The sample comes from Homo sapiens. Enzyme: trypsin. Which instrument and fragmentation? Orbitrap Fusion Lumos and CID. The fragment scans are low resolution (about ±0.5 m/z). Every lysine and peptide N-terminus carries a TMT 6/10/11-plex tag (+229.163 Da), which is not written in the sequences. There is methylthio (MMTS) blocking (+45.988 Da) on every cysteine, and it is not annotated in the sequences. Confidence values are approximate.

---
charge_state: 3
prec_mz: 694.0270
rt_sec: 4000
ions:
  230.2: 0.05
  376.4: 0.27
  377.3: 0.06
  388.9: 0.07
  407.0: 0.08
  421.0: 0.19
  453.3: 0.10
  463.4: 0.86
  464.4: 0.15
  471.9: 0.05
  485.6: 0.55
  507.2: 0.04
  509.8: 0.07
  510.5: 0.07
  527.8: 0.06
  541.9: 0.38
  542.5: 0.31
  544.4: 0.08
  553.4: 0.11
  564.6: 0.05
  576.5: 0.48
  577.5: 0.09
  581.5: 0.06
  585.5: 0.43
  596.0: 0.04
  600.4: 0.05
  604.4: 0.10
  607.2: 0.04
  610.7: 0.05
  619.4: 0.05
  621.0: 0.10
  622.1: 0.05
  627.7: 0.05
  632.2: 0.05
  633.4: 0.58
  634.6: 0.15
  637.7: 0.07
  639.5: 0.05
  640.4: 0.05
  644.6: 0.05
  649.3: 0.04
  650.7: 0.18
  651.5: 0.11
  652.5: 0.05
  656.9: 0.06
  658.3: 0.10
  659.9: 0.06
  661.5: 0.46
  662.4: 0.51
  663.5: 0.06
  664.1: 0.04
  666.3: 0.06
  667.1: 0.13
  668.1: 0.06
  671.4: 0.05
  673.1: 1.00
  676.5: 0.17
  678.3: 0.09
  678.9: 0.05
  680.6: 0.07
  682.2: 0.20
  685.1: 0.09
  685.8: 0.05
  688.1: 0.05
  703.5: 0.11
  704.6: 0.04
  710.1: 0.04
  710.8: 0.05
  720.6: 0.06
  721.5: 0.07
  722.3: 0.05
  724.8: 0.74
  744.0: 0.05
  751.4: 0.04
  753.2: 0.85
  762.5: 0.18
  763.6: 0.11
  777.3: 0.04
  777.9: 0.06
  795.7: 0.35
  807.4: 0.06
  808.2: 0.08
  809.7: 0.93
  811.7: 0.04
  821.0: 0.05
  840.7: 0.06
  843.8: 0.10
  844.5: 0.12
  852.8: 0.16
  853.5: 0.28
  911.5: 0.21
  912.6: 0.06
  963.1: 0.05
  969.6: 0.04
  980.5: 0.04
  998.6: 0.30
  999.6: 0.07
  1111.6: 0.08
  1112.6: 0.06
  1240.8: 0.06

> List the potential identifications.
M(+15.99)VQVHELSCEGISK, probability 99%

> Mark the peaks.
b12++ 809.7; y2 463.4; b11++ 753.2; b10++ 724.8; y4 633.4; b6++ 485.6; y3 576.5; b8++ 585.5; b7++ 541.9; y7 998.6; y1 376.4; y6 911.5; b5++ 421.0; y5 762.5; y13++ or b13++ 852.8; y4 13C 634.6; y2 13C 464.4; b4 703.5; y5 13C 763.6; b3 604.4; y9++ 621.0; y3 13C 577.5; y8 1111.6; y7 13C 999.6; y6 13C 912.6; y9 1240.8; b9++ 659.9; y8 13C 1112.6; b4 13C 704.6; b6 969.6

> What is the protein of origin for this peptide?
Protein transport protein Sec23B (SEC23B, Q15437), residues 172 to 185.

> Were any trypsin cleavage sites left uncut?
Zero missed sites.